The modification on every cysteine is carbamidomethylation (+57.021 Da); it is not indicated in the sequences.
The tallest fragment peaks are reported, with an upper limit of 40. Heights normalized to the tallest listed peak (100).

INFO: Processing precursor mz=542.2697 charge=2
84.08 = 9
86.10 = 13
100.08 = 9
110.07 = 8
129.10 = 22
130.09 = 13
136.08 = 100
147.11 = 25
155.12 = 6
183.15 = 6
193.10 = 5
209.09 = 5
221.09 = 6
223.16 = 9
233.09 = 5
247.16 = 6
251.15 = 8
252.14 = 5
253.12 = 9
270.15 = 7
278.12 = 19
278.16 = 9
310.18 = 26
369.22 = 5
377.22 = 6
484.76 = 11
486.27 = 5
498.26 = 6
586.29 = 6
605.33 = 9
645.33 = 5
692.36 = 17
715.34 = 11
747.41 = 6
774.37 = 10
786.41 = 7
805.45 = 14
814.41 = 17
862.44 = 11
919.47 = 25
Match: [+26.0157]-DKVEFEYK
Confidence in the match: fairly confident
Mass error: -3.3 ppm | Share of listed intensity explained: 55% | Bonds covered: 6 of 7 | Precursor neutral mass: 1082.525 Da
Annotated peaks:
ion	m/z
Imm-K-NH3	84.08
y1-H2O	129.10
y1-NH3	130.09
Imm-Y	136.08
y1	147.11
b2-H2O	252.14
b2-NH3	253.12
b2	270.15
y2	310.18
b3	369.22
b4	498.26
y4	586.29
b5	645.33
y5	715.34
b6	774.37
y6	814.41

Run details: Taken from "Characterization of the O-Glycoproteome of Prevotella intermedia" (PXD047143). The sample was taken from Prevotella intermedia ATCC 25611 = DSM 20706. Sample details: strain: ATCC 25611. Proteolysis: trypsin. Mass spectrometer: Orbitrap Fusion Lumos.